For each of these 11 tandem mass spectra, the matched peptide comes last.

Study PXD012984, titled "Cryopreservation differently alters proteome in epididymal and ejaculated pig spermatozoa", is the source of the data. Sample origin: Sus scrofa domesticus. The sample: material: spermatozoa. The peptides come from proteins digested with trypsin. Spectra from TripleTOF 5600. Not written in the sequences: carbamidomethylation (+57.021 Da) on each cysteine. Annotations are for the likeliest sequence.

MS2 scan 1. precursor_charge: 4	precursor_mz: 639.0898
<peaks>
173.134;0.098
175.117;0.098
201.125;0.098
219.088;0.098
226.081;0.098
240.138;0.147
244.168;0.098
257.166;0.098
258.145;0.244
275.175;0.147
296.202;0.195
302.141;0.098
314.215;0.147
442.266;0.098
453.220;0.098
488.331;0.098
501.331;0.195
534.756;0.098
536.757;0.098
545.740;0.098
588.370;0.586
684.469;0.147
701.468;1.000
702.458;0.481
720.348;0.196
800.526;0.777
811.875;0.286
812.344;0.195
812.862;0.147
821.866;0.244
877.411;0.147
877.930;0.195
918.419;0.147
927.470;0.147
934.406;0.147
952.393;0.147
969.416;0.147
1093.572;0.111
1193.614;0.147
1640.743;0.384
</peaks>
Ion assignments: 275.175 = y(2) +QK; 501.331 = y(4) +LI; 588.370 = y(5) +S; 701.468 = y(6) +L; 800.526 = y(7) +V; 952.393 = b(8); 1193.614 = b(10) +KL; 1640.743 = b(14); 877.411 = b(15)²⁺ +I; 258.145 = y(2)-NH3; 226.081 = b(2)-H2O; 934.406 = b(8)-H2O; 811.875 = b(14)-H2O²⁺; 812.344 = b(14)-NH3²⁺; 918.419 = b(16)-NH3²⁺; 201.125 = LS internal; 442.266 = SLIQ internal
Putative peptide: ENQHLDSQKLDMSNIVLSLIQK
Confidence: highly likely, 90%
Modified residues: none
Calculated mass: 2552.3268 Da
Share of listed intensity explained: 59%
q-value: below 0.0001
Protein's organism: Sus scrofa

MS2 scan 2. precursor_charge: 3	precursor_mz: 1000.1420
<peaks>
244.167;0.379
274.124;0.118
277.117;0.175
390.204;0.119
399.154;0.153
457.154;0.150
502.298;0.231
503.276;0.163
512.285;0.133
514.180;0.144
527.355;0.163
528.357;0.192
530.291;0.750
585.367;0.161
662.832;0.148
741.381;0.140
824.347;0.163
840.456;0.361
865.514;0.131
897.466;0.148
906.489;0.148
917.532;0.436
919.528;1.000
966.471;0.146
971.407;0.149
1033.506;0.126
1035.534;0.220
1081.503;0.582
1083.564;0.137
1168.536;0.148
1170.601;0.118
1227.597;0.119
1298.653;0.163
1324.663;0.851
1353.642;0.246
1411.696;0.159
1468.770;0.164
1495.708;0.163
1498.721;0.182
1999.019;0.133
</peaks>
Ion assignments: 244.167 = y(2) +PK; 585.367 = y(5) +LLD; 1083.564 = y(9); 1170.601 = y(10) +S; 1227.597 = y(11) +G; 1324.663 = y(12) +P; 662.832 = y(12)²⁺; 1411.696 = y(13) +S; 1498.721 = y(14) +S; 530.291 = b(6); 741.381 = b(8) +PN; 840.456 = b(9) +V; 897.466 = b(10) +G; 1353.642 = b(14); 512.285 = b(6)-H2O; 502.298 = a(6); 399.154 = GPED internal; 457.154 = PEDD internal
Putative peptide: KGSTGVPNVGPEDDFSSPGSGFYMLLDPK
Confidence: highly likely, 90%
Modified residues: none
Calculated mass: 2997.4066 Da
Share of listed intensity explained: 48%
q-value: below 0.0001

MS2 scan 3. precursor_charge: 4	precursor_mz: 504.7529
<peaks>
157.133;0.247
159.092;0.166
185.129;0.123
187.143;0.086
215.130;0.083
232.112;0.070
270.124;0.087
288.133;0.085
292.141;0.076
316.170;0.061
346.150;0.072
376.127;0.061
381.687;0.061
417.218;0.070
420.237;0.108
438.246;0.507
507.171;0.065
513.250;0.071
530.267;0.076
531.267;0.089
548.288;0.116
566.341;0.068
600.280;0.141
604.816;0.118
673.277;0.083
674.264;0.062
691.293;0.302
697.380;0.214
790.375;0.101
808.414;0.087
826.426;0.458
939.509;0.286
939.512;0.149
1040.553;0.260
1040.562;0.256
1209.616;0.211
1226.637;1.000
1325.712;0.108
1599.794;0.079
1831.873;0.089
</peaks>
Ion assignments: 438.246 = y(4); 566.341 = y(5) +K; 697.380 = y(6) +M; 826.426 = y(7) +E; 939.509 = y(8) +I; 1040.553 = y(9) +T; 1226.637 = y(10) +W; 1325.712 = y(11) +V; 1599.794 = y(13) +NC; 1831.873 = y(15) +MT; 185.129 = b(2) +AL; 316.170 = b(3) +M; 417.218 = b(4) +T; 531.267 = b(5) +N; 691.293 = b(6) +C; 420.237 = y(4)-H2O; 808.414 = y(7)-H2O; 1209.616 = y(10)-NH3; 604.816 = y(10)-H2O²⁺; 513.250 = b(5)-H2O; 673.277 = b(6)-H2O; 674.264 = b(6)-NH3; 157.133 = a(2); 270.124 = WT-H2O internal; 288.133 = WT internal; 292.141 = PGH internal; 376.127 = TNC internal; 507.171 = MTNC internal; 159.092 = imm(W)
Putative peptide: ALMTNCVWTIEMKPGHK
Confidence: almost certain, 99%
Modified residues: only the fixed ones
Calculated mass: 2014.9791 Da
Share of listed intensity explained: 81%
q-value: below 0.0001
Protein's organism: Sus scrofa

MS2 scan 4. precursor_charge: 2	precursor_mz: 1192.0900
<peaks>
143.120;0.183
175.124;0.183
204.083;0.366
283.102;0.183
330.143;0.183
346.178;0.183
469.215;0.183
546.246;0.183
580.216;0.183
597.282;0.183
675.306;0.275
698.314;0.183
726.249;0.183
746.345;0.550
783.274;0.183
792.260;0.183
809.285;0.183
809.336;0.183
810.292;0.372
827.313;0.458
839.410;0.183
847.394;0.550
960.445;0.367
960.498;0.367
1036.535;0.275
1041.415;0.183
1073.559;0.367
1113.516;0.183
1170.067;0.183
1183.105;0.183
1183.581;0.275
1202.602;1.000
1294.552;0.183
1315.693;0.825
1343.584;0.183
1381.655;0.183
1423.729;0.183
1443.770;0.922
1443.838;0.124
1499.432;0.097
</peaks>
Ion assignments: 346.178 = y(3) +GNR; 675.306 = y(6) +EAE; 746.345 = y(7) +A; 847.394 = y(8) +T; 1073.559 = y(10) +LI; 1202.602 = y(11) +E; 1315.693 = y(12) +L; 1443.770 = y(13) +K; 1036.535 = y(19)²⁺; 827.313 = b(8); 1423.729 = b(13); 810.292 = b(8)-NH3; 1183.105 = precursor-H2O²⁺; 1183.581 = precursor-NH3²⁺; 330.143 = NNT internal
Putative peptide: (pyro)-QAEADNNTLKLELITAEAEGNR
Confidence: almost certain, 99%
Modified residues: cyclisation to pyroglutamate on the N-terminus
Calculated mass: 2382.1663 Da
Share of listed intensity explained: 57%
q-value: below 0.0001
Protein's organism: Sus scrofa

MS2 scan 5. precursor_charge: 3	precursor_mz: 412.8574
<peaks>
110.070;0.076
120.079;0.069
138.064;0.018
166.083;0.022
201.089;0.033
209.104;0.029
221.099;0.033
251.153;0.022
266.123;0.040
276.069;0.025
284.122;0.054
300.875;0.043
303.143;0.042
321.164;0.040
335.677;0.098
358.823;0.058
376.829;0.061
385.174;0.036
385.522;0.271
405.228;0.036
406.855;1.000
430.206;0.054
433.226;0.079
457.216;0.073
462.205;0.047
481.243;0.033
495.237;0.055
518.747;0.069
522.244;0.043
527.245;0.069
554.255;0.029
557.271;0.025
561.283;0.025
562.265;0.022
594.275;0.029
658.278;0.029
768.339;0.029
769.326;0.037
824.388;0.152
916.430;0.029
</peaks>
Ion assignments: 166.083 = y(1) +F; 303.143 = y(2) +H; 658.278 = y(5) +HM(ox)A; 462.205 = y(7)²⁺ +HQ; 518.747 = y(8)²⁺ +I; 554.255 = y(9)²⁺ +A; 201.089 = b(2) +EA; 594.275 = y(5)-CH4SO; 430.206 = y(7)-CH4SO²⁺; 433.226 = b(4)-H2O; 561.283 = b(5)-H2O; 562.265 = b(5)-NH3; 527.245 = b(9)-H2O²⁺; 406.855 = precursor-H2O³⁺; 209.104 = AH internal; 251.153 = IH internal; 110.070 = imm(H); 120.079 = imm(F)
Putative peptide: EAIHQHM(ox)AHF
Confidence: almost certain, 99%
Modified residues: oxidation on M7
Calculated mass: 1235.5506 Da
Share of listed intensity explained: 58%
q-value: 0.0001
Protein's organism: Sus scrofa

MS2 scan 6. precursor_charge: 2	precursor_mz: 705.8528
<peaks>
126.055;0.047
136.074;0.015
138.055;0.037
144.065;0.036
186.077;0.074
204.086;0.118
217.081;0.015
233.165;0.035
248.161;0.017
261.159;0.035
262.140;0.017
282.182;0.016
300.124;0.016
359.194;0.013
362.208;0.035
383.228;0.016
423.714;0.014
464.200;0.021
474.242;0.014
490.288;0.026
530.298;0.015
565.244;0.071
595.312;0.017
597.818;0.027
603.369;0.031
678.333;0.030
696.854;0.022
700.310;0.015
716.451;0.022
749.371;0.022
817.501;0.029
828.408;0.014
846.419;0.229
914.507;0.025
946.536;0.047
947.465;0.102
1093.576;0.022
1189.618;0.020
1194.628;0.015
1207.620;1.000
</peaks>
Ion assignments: 248.161 = y(2) +TK; 490.288 = y(4) +IE; 603.369 = y(5) +I; 716.451 = y(6) +I; 817.501 = y(7) +T; 946.536 = y(8) +E; 1093.576 = y(9) +M(ox); 1194.628 = y(10) +T; 597.818 = y(10)²⁺; 217.081 = b(2) +SE; 359.194 = y(3)-H2O; 300.124 = b(3)-H2O; 696.854 = precursor-H2O²⁺
Putative peptide: SETM(ox)ETIIIETK
Confidence: highly likely, 90%
Modified residues: oxidation on M4
Calculated mass: 1409.6960 Da
Share of listed intensity explained: 13%
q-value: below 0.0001

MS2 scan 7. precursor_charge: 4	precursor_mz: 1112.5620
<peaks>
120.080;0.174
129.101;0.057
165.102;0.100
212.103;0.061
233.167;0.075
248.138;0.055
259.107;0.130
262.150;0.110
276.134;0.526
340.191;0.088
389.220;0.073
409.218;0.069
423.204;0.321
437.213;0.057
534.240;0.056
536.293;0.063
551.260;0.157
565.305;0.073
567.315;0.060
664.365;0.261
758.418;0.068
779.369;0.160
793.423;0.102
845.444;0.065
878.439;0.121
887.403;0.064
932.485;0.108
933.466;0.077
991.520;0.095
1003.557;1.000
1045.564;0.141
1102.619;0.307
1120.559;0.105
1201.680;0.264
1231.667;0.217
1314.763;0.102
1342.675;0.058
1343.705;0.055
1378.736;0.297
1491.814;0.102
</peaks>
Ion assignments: 565.305 = y(4); 664.365 = y(5) +V; 793.423 = y(6) +E; 1003.557 = y(8) +PL; 1102.619 = y(9) +V; 1231.667 = y(10) +E; 1378.736 = y(11) +F; 1491.814 = y(12) +L; 276.134 = b(2) +FQ; 423.204 = b(3) +F; 536.293 = b(4) +I; 259.107 = b(2)-NH3; 248.138 = a(2); 389.220 = QFI internal; 567.315 = PLEVQ internal; 120.080 = imm(F)
Putative peptide: FQFIQGAEESGDKIFM(ox)GNLDNSGLKVNLFEVPLEVQYVR
Confidence: highly likely, 90%
Modified residues: oxidation on M16
Calculated mass: 4446.2206 Da
Share of listed intensity explained: 62%
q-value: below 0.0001

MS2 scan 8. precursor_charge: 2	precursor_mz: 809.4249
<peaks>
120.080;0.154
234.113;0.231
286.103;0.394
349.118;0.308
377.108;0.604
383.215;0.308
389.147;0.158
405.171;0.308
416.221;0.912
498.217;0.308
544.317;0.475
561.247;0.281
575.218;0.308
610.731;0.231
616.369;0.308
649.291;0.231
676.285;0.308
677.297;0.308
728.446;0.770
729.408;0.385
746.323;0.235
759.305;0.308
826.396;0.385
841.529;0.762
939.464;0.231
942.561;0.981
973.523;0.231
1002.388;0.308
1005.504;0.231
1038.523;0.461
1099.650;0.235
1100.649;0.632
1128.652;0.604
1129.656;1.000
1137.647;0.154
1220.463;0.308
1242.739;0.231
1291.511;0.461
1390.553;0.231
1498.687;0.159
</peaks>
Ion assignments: 416.221 = y(4); 544.317 = y(5) +K; 728.446 = y(7) +LA; 841.529 = y(8) +I; 942.561 = y(9) +T; 1128.652 = y(10) +W; 377.108 = b(3) +TDC; 676.285 = b(5) +IW; 759.305 = b(6)-H2O; 349.118 = a(3); 389.147 = DCI internal; 561.247 = CIWT internal
Putative peptide: TDCIWTILAKPGSR
Confidence: almost certain, 99%
Modified residues: only the fixed ones
Calculated mass: 1616.8345 Da
Share of listed intensity explained: 42%
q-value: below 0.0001

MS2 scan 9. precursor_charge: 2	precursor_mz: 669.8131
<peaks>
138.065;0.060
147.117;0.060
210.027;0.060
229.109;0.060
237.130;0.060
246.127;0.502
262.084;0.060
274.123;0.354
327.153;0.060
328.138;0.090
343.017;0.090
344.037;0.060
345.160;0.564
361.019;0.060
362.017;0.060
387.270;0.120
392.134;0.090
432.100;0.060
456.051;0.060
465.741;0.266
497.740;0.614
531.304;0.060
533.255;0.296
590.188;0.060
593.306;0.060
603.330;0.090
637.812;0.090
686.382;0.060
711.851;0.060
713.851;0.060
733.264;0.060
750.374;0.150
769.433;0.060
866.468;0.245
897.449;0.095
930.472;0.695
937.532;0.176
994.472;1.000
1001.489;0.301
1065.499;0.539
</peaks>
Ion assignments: 387.270 = y(3) +VLR; 750.374 = y(6) +M(ox)SE; 994.472 = y(8) +PM(ox); 497.740 = y(8)²⁺; 1065.499 = y(9) +A; 533.255 = y(9)²⁺; 274.123 = b(2) +CL; 345.160 = b(3) +A; 686.382 = y(6)-CH4SO; 930.472 = y(8)-CH4SO; 465.741 = y(8)-CH4SO²⁺; 327.153 = b(3)-H2O; 246.127 = a(2); 637.812 = precursor-CH4SO²⁺
Putative peptide: CLAPM(ox)M(ox)SEVLR
Confidence: highly likely, 90%
Modified residues: oxidation on M5 and oxidation on M6
Calculated mass: 1337.6142 Da
Share of listed intensity explained: 70%
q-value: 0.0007

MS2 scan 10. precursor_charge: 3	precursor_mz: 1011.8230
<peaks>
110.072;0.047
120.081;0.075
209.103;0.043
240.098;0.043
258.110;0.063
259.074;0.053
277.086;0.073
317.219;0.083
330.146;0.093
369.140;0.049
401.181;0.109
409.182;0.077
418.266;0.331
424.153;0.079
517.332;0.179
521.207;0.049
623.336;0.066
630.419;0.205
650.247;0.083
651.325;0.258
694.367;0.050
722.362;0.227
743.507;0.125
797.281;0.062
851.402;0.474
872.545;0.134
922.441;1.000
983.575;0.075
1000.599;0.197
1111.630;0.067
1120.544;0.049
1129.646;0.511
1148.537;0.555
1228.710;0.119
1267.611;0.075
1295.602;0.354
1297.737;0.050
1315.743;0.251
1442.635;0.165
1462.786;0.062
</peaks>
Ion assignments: 317.219 = y(3) +GIK; 418.266 = y(4) +T; 517.332 = y(5) +V; 630.419 = y(6) +L; 743.507 = y(7) +I; 872.545 = y(8) +E; 1000.599 = y(9) +Q; 1129.646 = y(10) +E; 1228.710 = y(11) +V; 1315.743 = y(12) +S; 1462.786 = y(13) +M(ox); 330.146 = b(3) +(pyro)-QFA; 401.181 = b(4) +A; 651.325 = b(6) +IH; 722.362 = b(7) +A; 851.402 = b(8) +E; 922.441 = b(9) +A; 1148.537 = b(11) +PE; 1295.602 = b(12) +F; 1442.635 = b(13) +M(ox); 983.575 = y(9)-NH3; 1111.630 = y(10)-H2O; 1297.737 = y(12)-H2O; 694.367 = a(7); 1120.544 = a(11); 1267.611 = a(12); 209.103 = HA internal; 240.098 = EQ-H2O internal; 258.110 = EQ internal; 259.074 = M(ox)E-H2O internal; 277.086 = M(ox)E internal; 409.182 = HAEA internal; 424.153 = EFM(ox) internal; 521.207 = PEFM(ox) internal; 650.247 = PEFM(ox)E internal; 797.281 = PEFM(ox)EM(ox) internal; 110.072 = imm(H); 120.081 = imm(F)
Putative peptide: (pyro)-QFAAIHAEAPEFM(ox)EM(ox)SVEQEILVTGIK
Confidence: almost certain, 99%
Modified residues: cyclisation to pyroglutamate on the N-terminus, oxidation on M13 and oxidation on M15
Calculated mass: 3032.4511 Da
Share of listed intensity explained: 98%
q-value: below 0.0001

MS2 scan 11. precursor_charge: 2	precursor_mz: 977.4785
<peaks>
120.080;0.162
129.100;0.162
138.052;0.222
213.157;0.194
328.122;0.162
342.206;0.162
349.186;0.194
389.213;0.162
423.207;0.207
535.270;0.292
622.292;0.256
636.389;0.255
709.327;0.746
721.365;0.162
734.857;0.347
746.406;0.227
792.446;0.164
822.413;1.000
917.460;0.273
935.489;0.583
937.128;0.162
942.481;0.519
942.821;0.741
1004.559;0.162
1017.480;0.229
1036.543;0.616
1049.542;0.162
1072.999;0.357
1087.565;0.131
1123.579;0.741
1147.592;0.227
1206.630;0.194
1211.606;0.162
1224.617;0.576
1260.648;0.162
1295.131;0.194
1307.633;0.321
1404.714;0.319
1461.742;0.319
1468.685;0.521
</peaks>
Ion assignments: 349.186 = y(3) +SSR; 535.270 = y(4) +W; 622.292 = y(5) +S; 709.327 = y(6) +S; 822.413 = y(7) +L; 935.489 = y(8) +L; 1036.543 = y(9) +T; 1123.579 = y(10) +S; 1224.617 = y(11) +T; 1468.685 = y(13) +PM(ox); 734.857 = y(13)²⁺; 213.157 = b(2) +VL; 342.206 = b(3) +E; 1206.630 = y(11)-H2O; 1404.714 = y(13)-CH4SO; 1461.742 = y(14)-CH4SO
Putative peptide: VLESGPM(ox)TSTLLSSWSSR
Confidence: almost certain, 99%
Modified residues: oxidation on M7
Calculated mass: 1952.9513 Da
Share of listed intensity explained: 55%
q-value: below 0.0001
Protein's organism: Sus scrofa